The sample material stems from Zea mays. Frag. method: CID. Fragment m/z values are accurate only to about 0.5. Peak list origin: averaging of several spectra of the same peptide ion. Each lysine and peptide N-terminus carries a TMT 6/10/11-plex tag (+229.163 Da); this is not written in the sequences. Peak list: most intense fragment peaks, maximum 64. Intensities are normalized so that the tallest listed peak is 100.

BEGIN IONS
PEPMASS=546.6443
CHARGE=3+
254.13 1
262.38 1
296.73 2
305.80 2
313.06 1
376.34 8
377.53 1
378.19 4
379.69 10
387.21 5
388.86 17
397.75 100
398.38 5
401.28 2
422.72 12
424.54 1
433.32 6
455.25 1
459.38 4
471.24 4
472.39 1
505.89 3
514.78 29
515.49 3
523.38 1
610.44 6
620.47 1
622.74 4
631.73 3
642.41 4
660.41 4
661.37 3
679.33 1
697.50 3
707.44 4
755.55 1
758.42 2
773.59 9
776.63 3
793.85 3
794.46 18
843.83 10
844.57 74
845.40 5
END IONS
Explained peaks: 376.34 (y1+), 377.53 (y1+ isotope), 387.21 (b5++), 388.86 (y5-H2O++), 397.75 (y5++), 422.72 (b6++), 433.32 (y6++), 471.24 (b7++), 505.89 (b8-H2O++), 514.78 (b8++), 610.44 (y3+), 642.41 (b4-H2O+), 660.41 (b4+), 697.50 (y4+), 773.59 (b5+), 794.46 (y5+), 844.57 (b6+), 845.40 (b6+ isotope)
Best match: EITSLAPSSM[Oxidation]K, very strong, 99%
Mods: oxidation on M10
Explained intensity: 80%
Cleavages seen: 6 of 10
Residues the ladder does not order: E1-S4, S9-M10